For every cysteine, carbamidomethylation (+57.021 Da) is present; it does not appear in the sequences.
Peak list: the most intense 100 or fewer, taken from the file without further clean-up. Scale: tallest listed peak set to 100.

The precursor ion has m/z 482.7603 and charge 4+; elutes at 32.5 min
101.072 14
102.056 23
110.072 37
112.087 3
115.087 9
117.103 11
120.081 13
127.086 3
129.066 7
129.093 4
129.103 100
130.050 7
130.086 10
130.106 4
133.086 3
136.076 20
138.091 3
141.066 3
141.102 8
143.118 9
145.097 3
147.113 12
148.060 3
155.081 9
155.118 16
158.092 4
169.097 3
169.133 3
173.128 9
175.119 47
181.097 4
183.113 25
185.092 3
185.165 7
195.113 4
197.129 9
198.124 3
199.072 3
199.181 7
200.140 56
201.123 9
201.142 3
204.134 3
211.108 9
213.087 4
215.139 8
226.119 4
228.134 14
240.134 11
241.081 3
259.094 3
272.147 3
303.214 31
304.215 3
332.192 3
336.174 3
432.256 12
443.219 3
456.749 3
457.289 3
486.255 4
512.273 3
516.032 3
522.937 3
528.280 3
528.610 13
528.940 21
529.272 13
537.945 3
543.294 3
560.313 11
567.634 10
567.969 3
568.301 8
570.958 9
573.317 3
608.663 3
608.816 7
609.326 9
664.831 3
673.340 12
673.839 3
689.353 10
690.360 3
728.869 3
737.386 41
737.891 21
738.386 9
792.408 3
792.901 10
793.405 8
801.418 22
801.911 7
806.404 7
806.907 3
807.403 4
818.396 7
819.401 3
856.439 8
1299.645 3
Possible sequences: {"NLVQKERELEEQEKR": "99%"}
PTMs: none
Formula: C80H138N26O29
Monoisotopic mass: 1927.0123 Da
Mass error: -0.1 ppm
Intensity explained: 43%
Bonds covered: 11 of 14
Protein: Ubiquitin carboxyl-terminal hydrolase 47 (USP47, Q96K76)
Residues: 584-598
Taxon: Homo sapiens
Measured neutral mass: 1927.012 Da
Residues whose order the peaks leave open: N1-L2, R7-L9
Peak labels:
101.072  immonium Q
102.056  immonium E
112.087  immonium R-NH3
158.092  y1-NH3
175.119  y1
200.140  a2
201.142  a2 M+1
211.108  b2-NH3
228.134  b2
272.147  y4-NH3^2
303.214  y2
304.215  y2 M+1
336.174  y5-H2O^2
432.256  y3
528.280  EREL internal
543.294  y4-NH3
560.313  y4
567.634  y13^3
567.969  y13^3 M+1
608.816  y9^2
664.831  y10-NH3^2
673.340  y10^2
673.839  y10^2 M+1
689.353  y5
690.360  y5 M+1
728.869  y11-NH3^2
737.386  y11^2
737.891  y11^2 M+1
738.386  y11^2 M+2
792.408  y12-H2O^2
792.901  y12-NH3^2
793.405  y12-NH3^2 M+1
801.418  y12^2
818.396  y6
819.401  y6 M+1

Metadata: Species of origin: Homo sapiens. Conditions of this sample: material: peripheral blood mononuclear cells; treatment: inflammatory stimulation; extract: cytoplasmic protein fraction; method: Q Exactive, shotgun LC-MS/MS. The proteins were cleaved with trypsin. These are HCD spectra.